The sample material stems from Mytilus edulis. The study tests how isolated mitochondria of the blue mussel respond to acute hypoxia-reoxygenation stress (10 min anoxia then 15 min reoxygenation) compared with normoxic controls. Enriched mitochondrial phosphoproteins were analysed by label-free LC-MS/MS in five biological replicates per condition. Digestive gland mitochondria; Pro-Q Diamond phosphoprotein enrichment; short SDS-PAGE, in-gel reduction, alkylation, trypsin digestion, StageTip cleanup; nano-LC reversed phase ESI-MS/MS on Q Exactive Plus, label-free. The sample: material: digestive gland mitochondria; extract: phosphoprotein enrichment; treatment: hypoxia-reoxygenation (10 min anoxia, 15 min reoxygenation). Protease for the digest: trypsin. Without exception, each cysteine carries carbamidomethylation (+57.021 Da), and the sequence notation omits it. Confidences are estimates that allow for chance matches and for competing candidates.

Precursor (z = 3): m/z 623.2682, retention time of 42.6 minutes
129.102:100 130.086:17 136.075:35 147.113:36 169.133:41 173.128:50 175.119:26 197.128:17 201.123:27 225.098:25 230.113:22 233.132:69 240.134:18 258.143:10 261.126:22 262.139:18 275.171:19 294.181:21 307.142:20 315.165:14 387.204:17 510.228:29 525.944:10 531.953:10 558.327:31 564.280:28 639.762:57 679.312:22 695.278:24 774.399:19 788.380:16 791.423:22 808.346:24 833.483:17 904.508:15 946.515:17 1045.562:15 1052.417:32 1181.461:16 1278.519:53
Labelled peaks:
| m/z | ion |
|---|---|
| 147.113 | y_1+ |
| 307.142 | y_2+ |
| 564.280 | y_4+ |
| 679.312 | y_5+ |
| 808.346 | y_6+ |
| 1052.417 | y_8+ |
| 1181.461 | y_9+ |
| 1278.519 | y_10+ |
| 639.762 | y_10++ |
| 261.126 | b_2+ |
| 129.102 | y_1-H2O+ |
| 130.086 | y_1-NH3+ |
| 695.278 | y_11-H2O++ |
| 197.128 | b_2-CH4SO+ |
| 233.132 | a_2+ |
Call: M(+15.99)ITVEPEDEEDEKCK - 99%
Mods: oxidation on M1
Formula: C75H122N18O33S2
Calculated monoisotopic mass: 1866.7863 Da
Bonds covered: 9 of 14
Species: Mytilus edulis
Precursor neutral mass: 1866.783 Da